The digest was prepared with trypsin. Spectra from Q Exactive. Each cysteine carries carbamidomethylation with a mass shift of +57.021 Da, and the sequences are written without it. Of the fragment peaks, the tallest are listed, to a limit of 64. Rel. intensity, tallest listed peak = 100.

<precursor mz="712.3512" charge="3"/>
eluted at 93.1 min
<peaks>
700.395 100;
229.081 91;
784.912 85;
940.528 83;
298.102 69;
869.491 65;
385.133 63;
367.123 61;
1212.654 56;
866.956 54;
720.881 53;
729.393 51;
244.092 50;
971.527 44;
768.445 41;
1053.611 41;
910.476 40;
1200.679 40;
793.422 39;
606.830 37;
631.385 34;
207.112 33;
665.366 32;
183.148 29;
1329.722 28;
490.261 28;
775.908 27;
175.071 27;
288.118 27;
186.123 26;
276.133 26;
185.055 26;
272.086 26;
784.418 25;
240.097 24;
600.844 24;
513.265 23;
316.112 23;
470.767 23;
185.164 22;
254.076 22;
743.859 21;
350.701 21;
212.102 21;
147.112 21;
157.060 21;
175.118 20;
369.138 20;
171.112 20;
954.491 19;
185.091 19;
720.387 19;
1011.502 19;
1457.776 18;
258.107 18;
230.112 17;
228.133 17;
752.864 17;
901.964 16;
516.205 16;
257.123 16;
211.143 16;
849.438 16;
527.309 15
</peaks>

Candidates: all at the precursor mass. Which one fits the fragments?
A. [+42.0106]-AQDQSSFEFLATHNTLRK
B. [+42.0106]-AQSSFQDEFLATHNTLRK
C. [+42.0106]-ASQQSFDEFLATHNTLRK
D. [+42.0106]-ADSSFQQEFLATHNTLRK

Option D: [+42.0106]-ADSSFQQEFLATHNTLRK. Matched ions (b and y): 13 for A, 13 for B, 13 for C and 20 for D.

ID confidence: 90%
Annotation:
y(1)+: 147.112
SS-H2O internal: 157.060
SS internal: 175.071
b(2)+: 229.081
QE-CO internal: 230.112
QE-H2O internal: 240.097
QQ internal: 257.123
QE internal: 258.107
FQ internal: 276.133
a(3)+: 288.118
b(3)-H2O+: 298.102
b(3)+: 316.112
b(4)-H2O+: 385.133
y(8)++: 470.767
y(9)++: 527.309
y(10)++: 600.844
y(5)+: 631.385
y(11)++: 665.366
y(12)-H2O++: 720.387
y(12)-NH3++: 720.881
y(12)++: 729.393
y(6)+: 768.445
y(13)-H2O++: 784.418
y(13)-NH3++: 784.912
y(13)++: 793.422
y(14)++: 866.956
y(7)+: 869.491
y(15)-NH3++: 901.964
y(15)++: 910.476
y(8)+: 940.528
y(17)++: 1011.502
y(9)+: 1053.611
y(10)+: 1200.679
y(11)+: 1329.722
y(12)+: 1457.776